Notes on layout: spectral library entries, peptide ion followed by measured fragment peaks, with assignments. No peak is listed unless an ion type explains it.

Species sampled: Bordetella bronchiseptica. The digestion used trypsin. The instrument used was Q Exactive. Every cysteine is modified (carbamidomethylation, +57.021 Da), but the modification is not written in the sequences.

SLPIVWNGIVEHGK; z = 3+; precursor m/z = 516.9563
110.072 : 191 "immonium H"
159.091 : 118 "immonium W"
173.128 : 999 "a2"
201.123 : 186 "b2"
204.135 : 129 "y2"
310.212 : 128 "internal PIV"
341.193 : 197 "y3"
366.179 : 86 "internal VEH"
470.237 : 105 "y4"
569.307 : 266 "y5"
739.409 : 68 "y7"
853.451 : 65 "y8"
Est. probability: 99%

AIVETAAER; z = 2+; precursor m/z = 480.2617
102.055 : 35 "immonium E"
112.087 : 41 "immonium R-NH3"
157.134 : 999 "a2"
158.093 : 55 "y1-NH3"
173.092 : 36 "internal TA"
175.119 : 299 "y1"
185.129 : 492 "b2"
185.164 : 47 "internal IV-CO"
201.087 : 33 "internal AE"
201.124 : 182 "internal VE-CO"
213.161 : 28 "internal IV"
226.118 : 21 "internal TAA-H2O"
229.118 : 128 "internal VE"
244.130 : 23 "internal TAA"
284.197 : 57 "b3"
287.134 : 37 "y2-NH3"
304.162 : 25 "y2"
330.166 : 22 "internal VET"
358.171 : 45 "y3-NH3"
373.172 : 24 "internal ETAA"
375.200 : 78 "y3"
429.210 : 24 "y4-NH3"
446.237 : 120 "y4"
547.284 : 497 "y5"
658.315 : 86 "y6-H2O"
676.326 : 474 "y6"
775.395 : 662 "y7"
Est. probability: 99%

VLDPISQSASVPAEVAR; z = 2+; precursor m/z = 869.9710
101.072 : 68 "immonium Q"
169.097 : 55 "internal PA"
175.119 : 290 "y1"
183.149 : 703 "internal PI-CO"
185.093 : 100 "internal DP-CO"
185.165 : 220 "a2"
201.123 : 54 "internal IS"
211.144 : 324 "internal PI"
213.087 : 176 "internal DP"
213.160 : 133 "b2"
216.098 : 143 "internal SQ"
246.156 : 90 "y2"
280.165 : 90 "internal PIS-H2O"
298.140 : 71 "internal PAE"
298.176 : 270 "internal PIS"
303.130 : 42 "internal SQS"
326.171 : 238 "internal LDP"
328.187 : 243 "b3"
345.225 : 142 "y3"
397.207 : 43 "internal VPAE"
413.203 : 75 "internal DPIS"
425.240 : 163 "b4"
426.237 : 150 "internal PISQ"
474.268 : 45 "y4"
510.328 : 45 "a5"
513.268 : 43 "internal PISQS"
538.326 : 94 "b5"
642.358 : 999 "y6"
697.872 : 52 "y14-NH3++"
706.380 : 125 "y14++"
741.425 : 164 "y7"
753.413 : 45 "b7"
828.459 : 439 "y8"
899.495 : 415 "y9"
986.527 : 688 "y10"
1114.588 : 309 "y11"
1184.595 : 74 "y12-NH3"
1201.618 : 978 "y12"
1314.694 : 79 "y13"
1411.760 : 172 "y14"
1526.775 : 61 "y15"
Est. probability: 99%

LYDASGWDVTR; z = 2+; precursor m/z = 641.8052
112.087 : 28 "immonium R-NH3"
136.076 : 999 "immonium Y"
158.092 : 33 "y1-NH3"
159.076 : 40 "internal AS"
159.092 : 52 "immonium W"
175.118 : 142 "y1"
183.112 : 52 "internal VT-H2O"
187.071 : 29 "internal DA"
201.123 : 25 "internal VT"
249.159 : 499 "a2"
251.102 : 33 "internal YD-CO"
276.166 : 47 "y2"
277.153 : 80 "b2"
279.097 : 101 "internal YD"
359.133 : 31 "internal GWD"
375.234 : 169 "y3"
392.181 : 130 "b3"
446.165 : 30 "internal SGWD"
490.261 : 64 "y4"
676.341 : 43 "y5"
733.362 : 155 "y6"
820.393 : 229 "y7"
891.430 : 240 "y8"
988.450 : 27 "y9-H2O"
989.436 : 26 "b9-H2O"
1006.457 : 423 "y9"
1169.523 : 87 "y10"
Est. probability: 99%

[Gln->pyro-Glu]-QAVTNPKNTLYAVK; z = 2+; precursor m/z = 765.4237
101.072 : 121 "immonium Q"
101.108 : 75 "immonium K"
129.103 : 999 "y1-H2O"
130.087 : 294 "y1-NH3"
136.076 : 656 "immonium Y"
147.113 : 429 "y1"
183.077 : 59 "b2"
246.181 : 182 "y2"
254.149 : 143 "a3"
282.145 : 150 "b3"
317.219 : 137 "y3"
334.176 : 49 "internal YAV"
365.182 : 162 "b4-H2O"
383.194 : 89 "b4"
480.281 : 63 "y4"
717.398 : 78 "internal PKNTLY"
808.454 : 101 "y7"
1033.599 : 199 "y9"
1050.550 : 97 "b10"
Est. probability: 99%

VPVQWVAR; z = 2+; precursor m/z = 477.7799
101.072 : 128 "immonium Q"
112.087 : 38 "immonium R-NH3"
158.092 : 48 "y1-NH3"
159.090 : 24 "immonium W"
169.134 : 999 "a2"
175.119 : 252 "y1"
197.129 : 558 "b2"
228.133 : 69 "internal VQ"
229.130 : 83 "y2-NH3"
246.157 : 138 "y2"
296.196 : 26 "b3"
325.187 : 155 "internal PVQ"
328.198 : 25 "y3-NH3"
345.225 : 130 "y3"
414.213 : 54 "internal VQW"
428.248 : 123 "y7++"
514.281 : 31 "y4-NH3"
531.303 : 349 "y4"
642.336 : 132 "y5-NH3"
659.363 : 815 "y5"
758.432 : 601 "y6"
855.482 : 278 "y7"
Est. probability: 99%